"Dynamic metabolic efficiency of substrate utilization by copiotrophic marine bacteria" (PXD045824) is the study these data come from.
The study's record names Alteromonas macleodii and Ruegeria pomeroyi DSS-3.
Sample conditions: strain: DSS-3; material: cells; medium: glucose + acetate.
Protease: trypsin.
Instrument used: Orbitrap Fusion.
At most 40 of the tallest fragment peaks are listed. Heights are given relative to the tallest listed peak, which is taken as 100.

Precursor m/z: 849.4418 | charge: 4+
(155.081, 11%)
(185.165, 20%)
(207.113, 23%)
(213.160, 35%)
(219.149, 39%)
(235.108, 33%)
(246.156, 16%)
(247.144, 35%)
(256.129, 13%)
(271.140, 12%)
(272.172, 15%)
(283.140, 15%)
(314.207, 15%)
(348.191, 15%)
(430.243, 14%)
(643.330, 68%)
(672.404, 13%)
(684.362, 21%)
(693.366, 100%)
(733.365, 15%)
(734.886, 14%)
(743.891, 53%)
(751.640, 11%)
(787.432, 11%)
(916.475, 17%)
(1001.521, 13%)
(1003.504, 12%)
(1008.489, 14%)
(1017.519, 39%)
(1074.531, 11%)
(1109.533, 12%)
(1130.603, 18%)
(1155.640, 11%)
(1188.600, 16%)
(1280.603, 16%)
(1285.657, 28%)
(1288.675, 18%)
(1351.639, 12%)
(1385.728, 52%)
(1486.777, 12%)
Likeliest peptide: FVFPGGAVDAEDARVPLASPLPPVC[+57.0215]ADRLTEK (prob. 60%)
What each peak is:
(155.081, 11%) ?
(185.165, 20%) ?
(207.113, 23%) ?
(213.160, 35%) ?
(219.149, 39%) a2
(235.108, 33%) ?
(246.156, 16%) ?
(247.144, 35%) b2
(256.129, 13%) internal-ASP
(271.140, 12%) ?
(272.172, 15%) ?
(283.140, 15%) internal-PGGA
(314.207, 15%) ?
(348.191, 15%) ?
(430.243, 14%) ?
(643.330, 68%) y11++
(672.404, 13%) ?
(684.362, 21%) ?
(693.366, 100%) ?
(733.365, 15%) ?
(734.886, 14%) ?
(743.891, 53%) ?
(751.640, 11%) ?
(787.432, 11%) ?
(916.475, 17%) ?
(1001.521, 13%) ?
(1003.504, 12%) ?
(1008.489, 14%) ?
(1017.519, 39%) ?
(1074.531, 11%) y9-NH3
(1109.533, 12%) ?
(1130.603, 18%) ?
(1155.640, 11%) ?
(1188.600, 16%) y10
(1280.603, 16%) ?
(1285.657, 28%) y11
(1288.675, 18%) ?
(1351.639, 12%) ?
(1385.728, 52%) ?
(1486.777, 12%) ?